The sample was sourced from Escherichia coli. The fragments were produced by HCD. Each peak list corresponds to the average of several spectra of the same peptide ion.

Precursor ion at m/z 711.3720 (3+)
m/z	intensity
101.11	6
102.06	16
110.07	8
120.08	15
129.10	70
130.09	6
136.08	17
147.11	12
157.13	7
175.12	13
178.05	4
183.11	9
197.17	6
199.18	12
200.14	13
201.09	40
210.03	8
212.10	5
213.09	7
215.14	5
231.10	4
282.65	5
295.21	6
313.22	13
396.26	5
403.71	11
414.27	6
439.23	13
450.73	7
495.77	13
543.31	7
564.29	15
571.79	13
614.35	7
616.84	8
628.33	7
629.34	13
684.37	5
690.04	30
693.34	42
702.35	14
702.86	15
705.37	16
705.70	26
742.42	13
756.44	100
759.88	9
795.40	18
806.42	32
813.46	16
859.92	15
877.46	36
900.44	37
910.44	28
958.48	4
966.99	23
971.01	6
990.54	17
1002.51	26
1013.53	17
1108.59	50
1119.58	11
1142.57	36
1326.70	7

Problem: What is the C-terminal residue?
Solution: K (lysine).

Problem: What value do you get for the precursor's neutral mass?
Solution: By the relation M = (m/z − 1.00728) × 3, M is 2131.094 Da.

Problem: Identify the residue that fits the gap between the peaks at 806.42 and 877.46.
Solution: Gap of 71.04 observed, consistent with residue mass 71.04 for alanine (A).

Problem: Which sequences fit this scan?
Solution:
  KALTEANGDIELAIENM(ox)RK: confident

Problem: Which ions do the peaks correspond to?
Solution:
- 147.11: y1
- 564.29: y4
- 282.65: y4++
- 693.34: y5
- 806.42: y6
- 403.71: y6++
- 877.46: y7
- 439.23: y7++
- 990.54: y8
- 495.77: y8++
- 1119.58: y9
- 616.84: y10++
- 702.86: y12++
- 759.88: y13++
- 795.40: y14++
- 859.92: y15++
- 910.44: y16++
- 966.99: y17++
- 1002.51: y18++
- 200.14: b2
- 313.22: b3
- 414.27: b4
- 543.31: b5
- 614.35: b6
- 900.44: b9
- 450.73: b9++
- 1013.53: b10
- 1142.57: b11
- 571.79: b11++
- 628.33: b12++
- 1326.70: b13
- 129.10: y1-H2O
- 130.09: y1-NH3
- 629.34: y5-CH4SO
- 742.42: y6-CH4SO
- 813.46: y7-CH4SO
- 958.48: y17-NH3++
- 183.11: b2-NH3
- 295.21: b3-H2O
- 396.26: b4-H2O
- 101.11: a1
- 690.04: prec-CH4SO+++
- 705.37: prec-H2O+++
- 705.70: prec-NH3+++
- 201.09: internal EA
- 213.09: internal TE-H2O
- 215.14: internal LT
- 231.10: internal TE
- 102.06: Imm-E

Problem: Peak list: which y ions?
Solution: y1, y4, y5, y6, y7, y8, y9, y10, y12, y13, y14, y15, y16, y17 and y18.

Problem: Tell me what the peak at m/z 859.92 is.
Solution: The peak at m/z 859.92 is the ion y15++, which here means the last 15 residues (EANGDIELAIENMRK), charge 2+.

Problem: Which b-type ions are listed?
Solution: b2, b3, b4, b5, b6, b9, b10, b11, b12 and b13.